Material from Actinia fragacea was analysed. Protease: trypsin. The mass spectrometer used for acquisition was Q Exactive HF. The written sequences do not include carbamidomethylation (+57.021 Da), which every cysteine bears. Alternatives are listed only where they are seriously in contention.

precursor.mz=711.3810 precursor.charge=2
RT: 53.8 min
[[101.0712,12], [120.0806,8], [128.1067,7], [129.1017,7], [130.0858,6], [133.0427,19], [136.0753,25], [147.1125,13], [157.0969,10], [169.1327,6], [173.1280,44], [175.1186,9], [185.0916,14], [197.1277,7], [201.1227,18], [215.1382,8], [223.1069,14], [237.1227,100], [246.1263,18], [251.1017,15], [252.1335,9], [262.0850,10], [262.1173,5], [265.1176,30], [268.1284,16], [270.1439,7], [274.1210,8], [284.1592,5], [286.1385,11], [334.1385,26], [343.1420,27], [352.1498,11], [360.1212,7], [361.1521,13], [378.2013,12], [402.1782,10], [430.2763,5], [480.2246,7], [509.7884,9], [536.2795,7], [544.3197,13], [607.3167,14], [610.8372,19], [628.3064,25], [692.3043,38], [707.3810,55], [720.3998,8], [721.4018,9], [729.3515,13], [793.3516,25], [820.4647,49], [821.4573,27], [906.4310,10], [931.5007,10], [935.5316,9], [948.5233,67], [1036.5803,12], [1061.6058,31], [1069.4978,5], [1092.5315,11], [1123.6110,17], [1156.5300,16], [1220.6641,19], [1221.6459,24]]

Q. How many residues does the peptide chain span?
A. 12 residues long.

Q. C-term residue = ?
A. It is arginine (R).

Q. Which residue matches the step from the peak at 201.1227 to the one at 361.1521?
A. The residue matching the gap of 160.0294 is cysteine (C) with carbamidomethylation, residue mass 160.0306.

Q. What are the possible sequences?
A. VTCLQIYNAALR
Posterior probability: 99%

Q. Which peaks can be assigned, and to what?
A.
101.0712	immonium Q
133.0427	immonium C(cam)
136.0753	immonium Y
173.1280	a2
175.1186	y1
201.1227	b2
343.1420	b3-18
361.1521	b3
402.1782	internal-CLQ
430.2763	y4
544.3197	y5
707.3810	y6
820.4647	y7
931.5007	y8-17
948.5233	y8
1061.6058	y9
1221.6459	y10
Apparently also in the isolation window: TYSYLTPDM(ox)WK, 2+, precursor 710.83. Ions: y1 147.1125, b2 265.1176, b3 352.1498, y3 480.2246, y5 692.3043, y6 793.3516, y7 906.4310, y8 1069.4978, y9 1156.5300